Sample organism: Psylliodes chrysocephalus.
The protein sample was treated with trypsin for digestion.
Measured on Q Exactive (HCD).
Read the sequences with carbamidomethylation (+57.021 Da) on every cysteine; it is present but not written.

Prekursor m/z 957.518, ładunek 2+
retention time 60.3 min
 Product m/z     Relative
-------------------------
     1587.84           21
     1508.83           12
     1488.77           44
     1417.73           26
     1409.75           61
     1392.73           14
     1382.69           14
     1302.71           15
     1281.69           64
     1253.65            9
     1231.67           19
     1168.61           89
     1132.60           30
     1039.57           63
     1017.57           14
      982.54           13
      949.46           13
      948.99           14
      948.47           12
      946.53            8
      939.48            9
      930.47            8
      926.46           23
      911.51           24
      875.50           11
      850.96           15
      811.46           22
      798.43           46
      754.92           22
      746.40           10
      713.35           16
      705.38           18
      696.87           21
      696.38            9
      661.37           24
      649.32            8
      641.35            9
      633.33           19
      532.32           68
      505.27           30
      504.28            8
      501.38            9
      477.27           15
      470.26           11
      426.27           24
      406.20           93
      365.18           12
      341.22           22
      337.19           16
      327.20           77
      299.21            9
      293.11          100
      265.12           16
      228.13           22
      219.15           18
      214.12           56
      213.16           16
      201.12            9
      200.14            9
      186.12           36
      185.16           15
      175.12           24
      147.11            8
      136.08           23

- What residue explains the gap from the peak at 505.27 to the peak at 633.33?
  Difference 128.06, in line with glutamine (Q) (residue mass 128.06).

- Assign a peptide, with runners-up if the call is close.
    YELVQIEGAIHEPIFR	90%

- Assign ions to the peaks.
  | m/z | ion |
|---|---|
| 293.11 | b2 |
| 406.20 | b3 |
| 1168.61 | y10 |
| 532.32 | y4 |
| 1281.69 | y11 |
| 1039.57 | y9 |
| 1409.75 | y12 |
| 798.43 | y6 |
| 505.27 | b4 |
| 661.37 | y5 |
| 911.51 | y7 |
| 175.12 | y1 |
| 136.08 | imm(Y) |
| 754.92 | y13^2 |
| 811.46 | y14^2 |
| 341.22 | internal LVQ |
| 228.13 | internal VQ |
| 696.87 | y12-NH3^2 |
| 633.33 | b5 |
| 705.38 | y12^2 |
| 265.12 | a2 |
| 213.16 | internal LV |
| 185.16 | internal LV-CO |
| 477.27 | a4 |
| 1392.73 | y12-NH3 |
| 1382.69 | b12 |
| 948.99 | p-NH3^2 |
| 982.54 | y8 |
| 1508.83 | y13 |
| 470.26 | internal ELVQ |
| 746.40 | b6 |
| 696.38 | y12-H2O^2 |
| 641.35 | y11^2 |
| 1253.65 | b11 |
| 200.14 | internal VQ-CO |

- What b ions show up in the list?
  b2, b3, b4, b5, b6, b11 and b12.

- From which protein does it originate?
  DRBM domain-containing protein (PSYICH_LOCUS886, A0A9P0G787), residues 84 to 99.